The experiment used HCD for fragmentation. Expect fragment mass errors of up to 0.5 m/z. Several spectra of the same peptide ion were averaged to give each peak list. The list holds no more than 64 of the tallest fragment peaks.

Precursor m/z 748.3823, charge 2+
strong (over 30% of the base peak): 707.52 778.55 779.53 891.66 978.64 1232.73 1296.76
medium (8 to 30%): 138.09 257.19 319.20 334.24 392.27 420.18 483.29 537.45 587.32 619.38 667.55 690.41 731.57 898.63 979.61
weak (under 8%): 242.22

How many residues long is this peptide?
Residues: 14.

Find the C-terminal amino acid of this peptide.
K (lysine).

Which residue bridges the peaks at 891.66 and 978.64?
The residue matching the gap of 86.98 is serine (S), residue mass 87.03.

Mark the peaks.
[(537.45, "y4"), (707.52, "y6 +IG"), (778.55, "y7 +A"), (891.66, "y8 +L"), (978.64, "y9 +S"), (1296.76, "y12 +GNM[Oxidation]"), (257.19, "b3 +AQG"), (587.32, "b6-H2O"), (690.41, "a7 or y6-NH3"), (779.53, "y7 M+1"), (979.61, "y9 M+1")]

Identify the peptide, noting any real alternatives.
AQGNM[Oxidation]SLAIGYLNK
Conf.: 0.99

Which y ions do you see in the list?
y4, y6, y7, y8, y9 and y12.

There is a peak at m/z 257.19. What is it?
The signal at m/z 257.19 is annotated b3: the first 3 residues (AQG), charge 1+.